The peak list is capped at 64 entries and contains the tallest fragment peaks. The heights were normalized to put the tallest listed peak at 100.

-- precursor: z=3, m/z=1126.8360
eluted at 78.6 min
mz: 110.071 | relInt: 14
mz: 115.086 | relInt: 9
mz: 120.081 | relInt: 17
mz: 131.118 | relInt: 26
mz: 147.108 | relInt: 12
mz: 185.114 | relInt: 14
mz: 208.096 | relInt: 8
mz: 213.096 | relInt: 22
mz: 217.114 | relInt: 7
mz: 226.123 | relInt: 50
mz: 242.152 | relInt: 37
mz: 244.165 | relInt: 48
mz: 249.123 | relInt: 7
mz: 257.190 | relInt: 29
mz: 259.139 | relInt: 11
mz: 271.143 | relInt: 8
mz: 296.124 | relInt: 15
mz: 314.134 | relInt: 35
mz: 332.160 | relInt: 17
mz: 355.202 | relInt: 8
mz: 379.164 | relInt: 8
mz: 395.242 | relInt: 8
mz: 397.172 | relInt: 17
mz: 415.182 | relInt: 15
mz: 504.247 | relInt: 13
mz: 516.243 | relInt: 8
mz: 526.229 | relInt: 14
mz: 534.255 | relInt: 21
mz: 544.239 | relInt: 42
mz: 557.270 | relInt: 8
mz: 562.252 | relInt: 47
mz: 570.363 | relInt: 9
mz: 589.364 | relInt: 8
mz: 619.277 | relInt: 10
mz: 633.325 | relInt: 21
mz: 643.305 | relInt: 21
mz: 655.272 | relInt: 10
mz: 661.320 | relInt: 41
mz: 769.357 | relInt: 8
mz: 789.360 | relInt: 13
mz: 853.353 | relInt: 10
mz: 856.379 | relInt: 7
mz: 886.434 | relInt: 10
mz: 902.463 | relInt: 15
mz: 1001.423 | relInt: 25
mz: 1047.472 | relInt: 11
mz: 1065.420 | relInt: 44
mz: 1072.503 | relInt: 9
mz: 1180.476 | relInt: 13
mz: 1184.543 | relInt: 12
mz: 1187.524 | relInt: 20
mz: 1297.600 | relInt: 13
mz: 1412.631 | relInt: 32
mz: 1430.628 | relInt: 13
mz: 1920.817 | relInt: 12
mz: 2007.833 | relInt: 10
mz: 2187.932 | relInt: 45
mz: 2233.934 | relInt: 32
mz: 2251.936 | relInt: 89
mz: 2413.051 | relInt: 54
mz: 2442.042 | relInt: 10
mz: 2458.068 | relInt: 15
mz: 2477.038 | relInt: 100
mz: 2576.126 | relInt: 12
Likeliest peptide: IQPDTTFVPQPFSPDMFHLDPDMCDMEPK
Reliability: 0.90
Also possible: none
Calculated mass: 3377.4753 Da
Explained intensity: 40%
Bonds covered: 11 of 28
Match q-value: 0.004
From protein: Serum albumin 2 (EOD39_11471, A0A662YVA5)
Protein positions: 555-583
Observed mass: 3377.486 Da
Peak labels: y2 at 244.165; y4 at 504.247; y5 at 619.277; y9 at 1065.420; y16 at 1920.817; y17 at 2007.833; y19 at 2251.936; y21 at 2477.038; y22 at 2576.126; y24^2 at 1412.631; b2 at 242.152; b8 at 902.463; y3-H2O at 355.202; y19-H2O at 2233.934; int(PDTTF) at 562.252; immonium H at 110.071; immonium F at 120.081

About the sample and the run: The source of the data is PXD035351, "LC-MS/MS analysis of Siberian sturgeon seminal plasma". Source species: Acipenser baerii. Conditions of this sample: material: seminal plasma; treatment: LH-RH injection. Protease: trypsin. Instrument for these spectra: Orbitrap Exploris 480.